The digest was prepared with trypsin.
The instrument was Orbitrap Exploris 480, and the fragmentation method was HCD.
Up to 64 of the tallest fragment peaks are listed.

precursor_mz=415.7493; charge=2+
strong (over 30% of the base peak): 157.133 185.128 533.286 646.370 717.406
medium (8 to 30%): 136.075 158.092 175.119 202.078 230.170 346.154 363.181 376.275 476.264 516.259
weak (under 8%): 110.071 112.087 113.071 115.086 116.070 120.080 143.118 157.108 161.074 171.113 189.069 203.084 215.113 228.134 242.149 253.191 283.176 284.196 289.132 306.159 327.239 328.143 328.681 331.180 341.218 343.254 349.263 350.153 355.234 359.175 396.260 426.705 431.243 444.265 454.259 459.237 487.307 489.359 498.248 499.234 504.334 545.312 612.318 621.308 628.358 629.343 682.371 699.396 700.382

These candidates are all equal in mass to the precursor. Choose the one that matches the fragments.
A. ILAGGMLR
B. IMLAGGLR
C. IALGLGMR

IALGLGMR, candidate C. For the b and y ions, the match counts are 5 for A, 2 for B and 9 for C.

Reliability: 99%
Fragment ions: immonium R-NH3 = 112.087, internal LG-CO = 143.118, y1-H2O = 157.108, a2 = 157.133, y1-NH3 = 158.092, internal GM-CO = 161.074, internal LG = 171.113, y1 = 175.119, b2 = 185.128, internal GM = 189.069, internal GLG = 228.134, internal ALG = 242.149, internal LGL = 284.196, y2-NH3 = 289.132, y2 = 306.159, a4 = 327.239, internal LGLG = 341.218, y3-NH3 = 346.154, b4 = 355.234, internal GLGM = 359.175, y3 = 363.181, y4-NH3 = 459.237, y4 = 476.264, y5-NH3 = 516.259, y5 = 533.286, y6-NH3 = 629.343, y6 = 646.370, y7-NH3 = 700.382, y7 = 717.406